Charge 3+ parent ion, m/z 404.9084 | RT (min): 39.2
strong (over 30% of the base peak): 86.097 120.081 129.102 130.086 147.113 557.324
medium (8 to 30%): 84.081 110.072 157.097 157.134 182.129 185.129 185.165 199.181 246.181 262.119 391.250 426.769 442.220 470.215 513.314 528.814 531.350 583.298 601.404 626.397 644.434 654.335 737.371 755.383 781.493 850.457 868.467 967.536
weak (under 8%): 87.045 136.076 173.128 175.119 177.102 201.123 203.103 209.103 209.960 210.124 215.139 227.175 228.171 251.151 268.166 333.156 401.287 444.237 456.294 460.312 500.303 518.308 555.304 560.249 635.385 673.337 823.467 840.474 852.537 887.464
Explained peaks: 147.113 y1 +K | 246.181 y2 +V | 460.312 y4 +TL | 531.350 y5 +A | 644.434 y6 +L | 781.493 y7 +H | 391.250 y7^2 | 852.537 y8 +A | 426.769 y8^2 | 500.303 y9^2 +F | 528.814 y10^2 +G | 557.324 y11^2 +G | 157.097 b2 +VG | 967.536 b10 | 130.086 y1-NH3 | 228.171 y2-H2O | 129.102 a2 | 157.134 int(LA-CO) | 185.129 int(LA) | 209.103 int(AH) | 215.139 int(TL) | 251.151 int(HL) | 262.119 int(GGF) | 333.156 int(GGFA) | 84.081 K-NH3 immonium | 86.097 L/I immonium | 110.072 H immonium | 120.081 F immonium
Rank 1: VGGFAHLATLVK
Probability correct: 99%
Modifications: none
Molecular formula: C57H93N15O14
Matched intensity: 67%
Cleavages seen: 10 of 11
Species: Cupriavidus necator
Order not fixed by the main ion series: T9-L10

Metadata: The sample is from Cupriavidus necator H16. Sample conditions: strain: H16 (DSM 428); genome: GCA_000009285.2; material: whole cells; setting: chemostat steady state; medium: minimal medium, ammonium limitation (fructose carbon source); dilution rate: 0.20 per hour. Proteins were proteolysed with trypsin. The instrument was Q Exactive HF, and the fragmentation method was HCD.